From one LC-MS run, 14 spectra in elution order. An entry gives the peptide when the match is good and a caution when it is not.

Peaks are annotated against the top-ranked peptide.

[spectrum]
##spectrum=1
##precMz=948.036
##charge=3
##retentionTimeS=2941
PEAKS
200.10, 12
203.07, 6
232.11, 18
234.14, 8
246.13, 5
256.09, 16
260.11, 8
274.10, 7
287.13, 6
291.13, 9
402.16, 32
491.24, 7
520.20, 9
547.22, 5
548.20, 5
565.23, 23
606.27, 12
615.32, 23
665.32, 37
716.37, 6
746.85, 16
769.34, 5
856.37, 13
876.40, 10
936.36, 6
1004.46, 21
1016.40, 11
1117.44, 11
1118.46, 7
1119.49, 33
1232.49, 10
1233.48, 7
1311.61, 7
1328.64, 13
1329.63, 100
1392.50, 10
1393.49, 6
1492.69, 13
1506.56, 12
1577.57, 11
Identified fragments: y2 (234.14) | y4 (491.24) | y4(2+) (246.13) | y5 (606.27) | y6 (769.34) | y7 (856.37) | y8 (1016.40) | y9 (1117.44) | y11 (1392.50) | y12 (1506.56) | y13 (1577.57) | b2 (260.11) | b8 (936.36) | a2 (232.11)
Proposed peptides:
#1 C(cam)VSC(cam)SDNLNGGVANC(cam)DTC(cam)SYDEQSK via the M+2 peak: 0.98

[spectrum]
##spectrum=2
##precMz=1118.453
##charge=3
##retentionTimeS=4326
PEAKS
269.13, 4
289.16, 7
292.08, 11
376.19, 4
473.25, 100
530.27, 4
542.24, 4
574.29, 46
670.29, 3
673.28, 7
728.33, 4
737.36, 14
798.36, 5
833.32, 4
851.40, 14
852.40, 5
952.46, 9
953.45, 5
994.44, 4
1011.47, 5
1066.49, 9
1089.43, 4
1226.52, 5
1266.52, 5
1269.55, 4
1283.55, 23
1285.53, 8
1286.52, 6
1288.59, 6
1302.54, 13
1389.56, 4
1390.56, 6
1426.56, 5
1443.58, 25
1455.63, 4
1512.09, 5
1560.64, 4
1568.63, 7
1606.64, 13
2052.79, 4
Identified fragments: y3 (289.16) | y4 (376.19) | y5 (473.25) | y6 (574.29) | y7 (737.36) | y8 (851.40) | y9 (952.46) | y10 (1066.49) | y11 (1226.52) | y12 (1283.55) | y13 (1443.58) | y14 (1606.64) | b2 (292.08) | b6 (673.28) | b7 (833.32) | b9 (1089.43) | b11 (1302.54) | b12 (1389.56) | b14 (1560.64) | y12-NH3 (1266.52) | y13-NH3 (1426.56) | b11-NH3 (1285.53) | b17-NH3 (2052.79) | int(PNG) (269.13) | int(PNGLC(cam)) (542.24) | b12 M+1 (1390.56)
Proposed peptides:
#1 MC(cam)PNGLC(cam)QQNVSGNWYC(cam)GC(cam)NTNYTPSGGR via the M+1 peak: 0.99

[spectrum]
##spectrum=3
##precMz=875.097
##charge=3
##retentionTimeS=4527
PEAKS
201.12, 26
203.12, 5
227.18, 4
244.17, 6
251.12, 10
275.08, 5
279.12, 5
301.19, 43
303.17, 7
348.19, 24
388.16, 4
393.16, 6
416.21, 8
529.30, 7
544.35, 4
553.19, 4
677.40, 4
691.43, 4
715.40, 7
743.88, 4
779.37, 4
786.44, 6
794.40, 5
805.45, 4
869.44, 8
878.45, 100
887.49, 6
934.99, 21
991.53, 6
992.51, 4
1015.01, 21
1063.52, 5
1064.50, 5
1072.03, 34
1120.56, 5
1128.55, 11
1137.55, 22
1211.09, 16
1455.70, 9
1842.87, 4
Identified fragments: y2 (244.17) | y3 (301.19) | y4 (416.21) | y5 (529.30) | y7 (715.40) | y8 (786.44) | y9 (887.49) | y14(2+) (743.88) | y15(2+) (794.40) | y17(2+) (878.45) | y18(2+) (934.99) | y19(2+) (1015.01) | y20(2+) (1072.03) | y21(2+) (1137.55) | y22(2+) (1211.09) | b2 (201.12) | b3 (348.19) | y17-H2O(2+) (869.44) | y20-NH3(2+) (1063.52) | y21-H2O(2+) (1128.55) | int(FM-CO) (251.12) | int(NC(cam)) (275.08) | int(FM) (279.12) | int(NC(cam)L) (388.16) | int(FMN) (393.16) | int(FMNC(cam)) (553.19)
Proposed peptides:
#1 SIFMNC(cam)LPATRGEEQTASVIDGPK via the M+2 peak: 0.99

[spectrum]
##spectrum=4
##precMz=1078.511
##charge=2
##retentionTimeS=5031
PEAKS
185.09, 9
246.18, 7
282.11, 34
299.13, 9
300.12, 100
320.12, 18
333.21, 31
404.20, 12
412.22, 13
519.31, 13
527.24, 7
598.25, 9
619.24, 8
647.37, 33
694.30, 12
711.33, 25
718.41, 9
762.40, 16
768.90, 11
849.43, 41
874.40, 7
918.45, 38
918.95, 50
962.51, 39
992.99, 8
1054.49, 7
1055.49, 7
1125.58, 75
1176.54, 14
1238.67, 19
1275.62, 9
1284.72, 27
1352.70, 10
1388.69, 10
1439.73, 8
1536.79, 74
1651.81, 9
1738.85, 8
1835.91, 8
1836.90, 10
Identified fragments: y2 (246.18) | y3 (333.21) | y5 (519.31) | y7 (647.37) | y8 (762.40) | y9 (849.43) | y10 (962.51) | y11 (1125.58) | y12 (1238.67) | y13 (1352.70) | y14 (1439.73) | y15 (1536.79) | y15(2+) (768.90) | y16 (1651.81) | y17 (1738.85) | y18 (1835.91) | y18(2+) (918.45) | b3 (320.12) | b6 (619.24) | int(PS) (185.09) | int(PSD-H2O) (282.11) | int(PSN) (299.13) | int(PSD) (300.12) | int(PSNI) (412.22) | int(PSDPSN) (598.25) | y18(2+) M+1 (918.95) | y18 M+1 (1836.90)
Proposed peptides:
#1 DGFPSDPSNIYLSDGASVSVK via the M+1 peak: 0.99

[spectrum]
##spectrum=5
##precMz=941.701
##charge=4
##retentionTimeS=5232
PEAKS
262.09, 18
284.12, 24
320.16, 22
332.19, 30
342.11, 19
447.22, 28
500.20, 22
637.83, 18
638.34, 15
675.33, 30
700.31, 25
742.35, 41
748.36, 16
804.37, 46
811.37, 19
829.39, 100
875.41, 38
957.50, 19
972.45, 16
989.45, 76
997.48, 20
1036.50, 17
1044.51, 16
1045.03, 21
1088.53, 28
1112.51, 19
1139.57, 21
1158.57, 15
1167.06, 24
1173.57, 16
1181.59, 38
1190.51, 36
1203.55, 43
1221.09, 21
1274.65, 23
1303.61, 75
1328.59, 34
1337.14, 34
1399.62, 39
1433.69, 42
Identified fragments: y3 (332.19) | y4 (447.22) | y6 (675.33) | y7 (804.37) | y8 (875.41) | y9 (989.45) | y10 (1088.53) | y11 (1203.55) | y23(2+) (1181.59) | b6 (742.35) | b7 (829.39) | b9 (997.48) | b10 (1112.51) | b12 (1328.59) | b13 (1399.62) | b13(2+) (700.31) | b26(2+) (1337.14) | b7-H2O (811.37) | b24-H2O(2+) (1221.09) | int(PAD) (284.12) | int(PADTD) (500.20)
Proposed peptides:
#1 DRPEMLSPADTDAPLVLHAGPMGSVDVNAEEVDGQK via the M+3 peak: 0.90

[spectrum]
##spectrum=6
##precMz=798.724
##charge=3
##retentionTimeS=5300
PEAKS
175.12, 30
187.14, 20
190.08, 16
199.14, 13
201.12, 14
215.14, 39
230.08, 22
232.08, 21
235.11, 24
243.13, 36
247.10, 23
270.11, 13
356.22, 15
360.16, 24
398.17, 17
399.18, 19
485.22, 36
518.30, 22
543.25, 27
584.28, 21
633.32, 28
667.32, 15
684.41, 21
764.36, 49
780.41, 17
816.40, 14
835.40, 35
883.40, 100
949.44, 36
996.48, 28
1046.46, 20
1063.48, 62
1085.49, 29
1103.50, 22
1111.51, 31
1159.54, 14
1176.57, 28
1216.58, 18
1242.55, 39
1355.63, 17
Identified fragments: y1 (175.12) | y4 (518.30) | y5 (633.32) | y6 (764.36) | y7 (835.40) | y8 (949.44) | y9 (1063.48) | y10 (1176.57) | b2 (232.08) | b7 (816.40) | b10 (1103.50) | b11 (1216.58) | y9-NH3 (1046.46) | y10-NH3 (1159.54) | b10-H2O (1085.49) | b10-H2O(2+) (543.25) | int(TL-CO) (187.14) | int(TL) (215.14) | int(LE) (243.13) | int(MDL) (360.16)
Proposed peptides:
#1 AC(cam)VDKLEDATLLNNAMDLTER via the M+2 peak: 0.99

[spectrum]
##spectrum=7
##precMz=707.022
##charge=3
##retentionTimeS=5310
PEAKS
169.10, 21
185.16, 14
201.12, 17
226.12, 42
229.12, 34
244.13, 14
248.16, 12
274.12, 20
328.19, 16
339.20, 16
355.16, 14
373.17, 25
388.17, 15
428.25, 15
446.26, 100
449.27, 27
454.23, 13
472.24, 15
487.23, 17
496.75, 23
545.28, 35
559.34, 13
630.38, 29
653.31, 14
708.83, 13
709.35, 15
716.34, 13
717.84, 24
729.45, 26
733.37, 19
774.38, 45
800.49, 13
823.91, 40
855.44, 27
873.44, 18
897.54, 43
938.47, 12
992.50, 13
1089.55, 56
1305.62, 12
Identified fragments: y7 (855.44) | y8 (992.50) | y8(2+) (496.75) | y9 (1089.55) | y9(2+) (545.28) | y11 (1305.62) | y11(2+) (653.31) | y12(2+) (717.84) | y13(2+) (774.38) | y14(2+) (823.91) | y15(2+) (873.44) | b3 (244.13) | b4 (373.17) | b5 (472.24) | y12-H2O(2+) (708.83) | b3-H2O (226.12) | b4-H2O (355.16) | b5-H2O (454.23) | int(TV) (201.12) | int(VE) (229.12) | int(VEV) (328.19)
Proposed peptides:
#1 GSVEVVLEDTPHFGETVFR via the M+1 peak: 0.99

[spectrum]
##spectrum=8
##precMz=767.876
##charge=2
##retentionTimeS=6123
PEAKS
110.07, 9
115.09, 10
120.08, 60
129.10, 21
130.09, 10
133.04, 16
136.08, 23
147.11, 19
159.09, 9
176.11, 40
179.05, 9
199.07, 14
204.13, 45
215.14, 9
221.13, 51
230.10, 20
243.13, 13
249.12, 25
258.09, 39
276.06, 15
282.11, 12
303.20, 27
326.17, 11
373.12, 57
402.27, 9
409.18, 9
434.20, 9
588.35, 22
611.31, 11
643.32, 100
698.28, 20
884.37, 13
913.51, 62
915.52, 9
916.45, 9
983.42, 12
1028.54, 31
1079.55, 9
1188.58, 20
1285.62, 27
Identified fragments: y1 (147.11) | y2 (204.13) | y3 (303.20) | y4 (402.27) | y5 (588.35) | y8 (913.51) | y9 (1028.54) | y10 (1188.58) | y11 (1285.62) | y11(2+) (643.32) | b2 (249.12) | y1-H2O (129.10) | y1-NH3 (130.09) | a2 (221.13) | int(PC(cam)-CO) (230.10) | int(PC(cam)) (258.09) | int(C(cam)D) (276.06) | int(DPL) (326.17) | int(PC(cam)D) (373.12) | int(PC(cam)DPLD) (698.28) | imm F (120.08) | imm C(cam) (133.04) | imm W (159.09)
Proposed peptides:
#1 FTPC(cam)DPLDWVVGK via the M+1 peak: 0.99

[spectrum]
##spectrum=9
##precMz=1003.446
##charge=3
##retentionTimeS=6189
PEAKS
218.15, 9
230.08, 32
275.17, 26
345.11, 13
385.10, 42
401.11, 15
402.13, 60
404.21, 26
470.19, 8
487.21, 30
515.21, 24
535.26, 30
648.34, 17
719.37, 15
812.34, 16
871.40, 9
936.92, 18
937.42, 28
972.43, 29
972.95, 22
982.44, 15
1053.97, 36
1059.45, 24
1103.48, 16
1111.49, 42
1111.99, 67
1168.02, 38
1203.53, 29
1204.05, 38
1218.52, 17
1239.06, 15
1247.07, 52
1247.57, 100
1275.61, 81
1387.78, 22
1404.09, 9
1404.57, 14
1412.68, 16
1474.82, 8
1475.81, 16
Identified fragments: y3 (275.17) | y4 (404.21) | y5 (535.26) | y6 (648.34) | y7 (719.37) | y12 (1275.61) | y13 (1412.68) | y16(2+) (871.40) | y17(2+) (936.92) | y18(2+) (972.43) | y19(2+) (1053.97) | y20(2+) (1111.49) | y21(2+) (1168.02) | y22(2+) (1203.53) | y23(2+) (1247.07) | b2 (230.08) | b3 (345.11) | b4 (402.13) | b5 (515.21) | b4-NH3 (385.10) | a5 (487.21) | y17(2+) M+1 (937.42) | y20(2+) M+1 (1111.99) | y23(2+) M+1 (1247.57)
Proposed peptides:
#1 DNDGLSALDYAMNNTHPAC(cam)VEAIMEAGK via the M+1 peak: 0.99

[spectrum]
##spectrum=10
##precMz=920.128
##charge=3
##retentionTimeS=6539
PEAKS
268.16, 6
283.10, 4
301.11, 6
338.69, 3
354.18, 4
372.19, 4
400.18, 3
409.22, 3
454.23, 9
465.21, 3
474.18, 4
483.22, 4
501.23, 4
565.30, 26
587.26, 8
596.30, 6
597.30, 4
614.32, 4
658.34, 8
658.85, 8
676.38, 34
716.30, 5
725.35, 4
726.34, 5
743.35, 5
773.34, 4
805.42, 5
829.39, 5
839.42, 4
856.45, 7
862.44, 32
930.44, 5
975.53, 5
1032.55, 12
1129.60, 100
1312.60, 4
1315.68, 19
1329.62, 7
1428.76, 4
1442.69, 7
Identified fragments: y3 (409.22) | y6 (676.38) | y6(2+) (338.69) | y7 (805.42) | y8 (862.44) | y9 (975.53) | y10 (1032.55) | y11 (1129.60) | y11(2+) (565.30) | y12 (1315.68) | y12(2+) (658.34) | y13 (1428.76) | b3 (301.11) | b4 (400.18) | b5 (501.23) | b6 (614.32) | b7 (743.35) | b8 (856.45) | b13 (1442.69) | b3-H2O (283.10) | b5-H2O (483.22) | b6-H2O (596.30) | b7-H2O (725.35) | b7-NH3 (726.34) | b8-NH3 (839.42) | a4 (372.19) | int(PGL) (268.16) | int(PGLGE) (454.23) | int(GC(cam)QQ) (474.18) | y12(2+) M+1 (658.85)
Proposed peptides:
#1 EGNVTLELGC(cam)QQIWPGLGEPVASFR via the M+1 peak: 0.99

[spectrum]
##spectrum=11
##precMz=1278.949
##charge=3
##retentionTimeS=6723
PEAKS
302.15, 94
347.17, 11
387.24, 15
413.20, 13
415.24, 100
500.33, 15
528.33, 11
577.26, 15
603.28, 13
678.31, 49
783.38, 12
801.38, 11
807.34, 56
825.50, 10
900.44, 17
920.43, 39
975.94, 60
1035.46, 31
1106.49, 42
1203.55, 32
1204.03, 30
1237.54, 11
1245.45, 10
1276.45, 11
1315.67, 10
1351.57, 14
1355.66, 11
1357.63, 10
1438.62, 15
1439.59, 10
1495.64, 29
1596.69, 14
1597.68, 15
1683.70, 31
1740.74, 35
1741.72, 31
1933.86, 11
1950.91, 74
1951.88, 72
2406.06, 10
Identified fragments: y3 (347.17) | y5 (577.26) | y6 (678.31) | y7 (807.34) | y8 (920.43) | y9 (1035.46) | y10 (1106.49) | y11 (1237.54) | y12 (1351.57) | y13 (1438.62) | y14 (1495.64) | y15 (1596.69) | y16 (1683.70) | y17 (1740.74) | y19(2+) (975.94) | y24 (2406.06) | y24(2+) (1203.55) | b3 (302.15) | b4 (415.24) | b5 (528.33) | b8 (825.50) | y19-NH3 (1933.86) | a4 (387.24) | a5 (500.33) | int(PTVD) (413.20) | y15 M+1 (1597.68)
Proposed peptides:
#1 GMLIIPTVDGTVMVGPTAEPLGSTGSNMADIETTEDGR via the M+2 peak: 0.99

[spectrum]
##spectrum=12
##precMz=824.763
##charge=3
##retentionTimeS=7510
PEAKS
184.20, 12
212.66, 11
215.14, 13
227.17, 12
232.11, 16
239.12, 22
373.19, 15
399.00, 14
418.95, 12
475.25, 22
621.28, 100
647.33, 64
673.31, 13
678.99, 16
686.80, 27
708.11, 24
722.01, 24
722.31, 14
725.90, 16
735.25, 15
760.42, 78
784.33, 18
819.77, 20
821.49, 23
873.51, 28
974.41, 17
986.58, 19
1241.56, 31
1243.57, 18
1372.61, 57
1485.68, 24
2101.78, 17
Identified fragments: y4 (475.25) | y6 (647.33) | y7 (760.42) | y8 (873.51) | y9 (986.58) | b3 (373.19) | b11 (1241.56) | b11(2+) (621.28) | b12 (1372.61) | b12(2+) (686.80) | b13 (1485.68) | a2 (232.11) | int(IT) (215.14) | int(LI) (227.17)
Proposed peptides:
#1 C(cam)VLITGHDMVDMLLLLTAAQEK via the M+1 peak: 0.90

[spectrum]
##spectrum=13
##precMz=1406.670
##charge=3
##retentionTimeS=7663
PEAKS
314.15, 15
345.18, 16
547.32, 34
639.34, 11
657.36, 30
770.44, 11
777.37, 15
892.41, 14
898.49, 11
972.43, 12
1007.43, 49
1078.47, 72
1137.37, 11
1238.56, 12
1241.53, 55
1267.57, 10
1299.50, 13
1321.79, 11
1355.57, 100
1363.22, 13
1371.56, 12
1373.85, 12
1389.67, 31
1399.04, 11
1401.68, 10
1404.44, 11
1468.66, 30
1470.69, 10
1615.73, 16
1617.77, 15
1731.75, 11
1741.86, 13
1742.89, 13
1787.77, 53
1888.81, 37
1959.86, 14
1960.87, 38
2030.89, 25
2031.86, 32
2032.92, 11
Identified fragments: y5 (547.32) | y7 (777.37) | y8 (892.41) | y9 (1007.43) | y10 (1078.47) | y11 (1241.53) | y12 (1355.57) | y13 (1468.66) | y14 (1615.73) | y16 (1787.77) | y17 (1888.81) | y18 (1959.86) | y19 (2030.89) | b4 (345.18) | b7 (657.36) | b8 (770.44) | b9 (898.49) | b17 (1741.86) | b7-H2O (639.34) | y18 M+1 (1960.87)
Proposed peptides:
#1 SSVALQALQN(deam)GISNLEDPFSIAATGDFINYADDDDTSIAR via the M+2 peak: 0.75
#2 SSVALQALQNGISN(deam)LEDPFSIAATGDFINYADDDDTSIAR via the M+2 peak: 0.10

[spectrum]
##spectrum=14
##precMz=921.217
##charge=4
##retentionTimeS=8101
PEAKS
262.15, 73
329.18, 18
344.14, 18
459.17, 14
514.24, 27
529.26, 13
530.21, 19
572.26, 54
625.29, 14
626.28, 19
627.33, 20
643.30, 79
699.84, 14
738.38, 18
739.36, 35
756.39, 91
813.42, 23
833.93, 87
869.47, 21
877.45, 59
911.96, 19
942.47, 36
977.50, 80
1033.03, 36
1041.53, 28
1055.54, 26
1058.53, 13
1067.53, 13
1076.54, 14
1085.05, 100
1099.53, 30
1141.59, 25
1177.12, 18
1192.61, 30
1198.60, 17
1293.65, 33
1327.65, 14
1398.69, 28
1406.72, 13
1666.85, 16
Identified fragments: y2 (262.15) | y4 (514.24) | y5 (627.33) | y7 (813.42) | y8 (942.47) | y9 (1055.54) | y10 (1192.61) | y11 (1293.65) | y14 (1666.85) | y14(2+) (833.93) | y15(2+) (877.45) | y17(2+) (977.50) | y18(2+) (1041.53) | y19(2+) (1085.05) | y20(2+) (1141.59) | y21(2+) (1177.12) | b5 (572.26) | b6 (643.30) | b7 (756.39) | b8 (869.47) | b10 (1099.53) | b11 (1198.60) | b12 (1327.65) | b13 (1398.69) | y16-H2O(2+) (911.96) | y18-NH3(2+) (1033.03) | y19-NH3(2+) (1076.54) | b6-H2O (625.29) | b6-NH3 (626.28) | b7-H2O (738.38) | b7-NH3 (739.36) | int(LSQ) (329.18) | int(LDD) (344.14) | int(DDVE) (459.17)
Proposed peptides:
#1 LNDTQAILDDVEALSQLSSPYLTHLESVIHDSR via the M+2 peak: 0.99

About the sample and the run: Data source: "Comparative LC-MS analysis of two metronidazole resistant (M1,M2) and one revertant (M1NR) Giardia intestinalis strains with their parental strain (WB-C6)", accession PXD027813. In terms of species, the sample is from Giardia lamblia ATCC 50803. Sample conditions: material: trophozoite cells; medium: TYI-S-33; strain: WB-C6; genotype: parental, metronidazole sensitive. Protease: trypsin. The fragmentation method was HCD, and the measurements were made on Q Exactive Plus.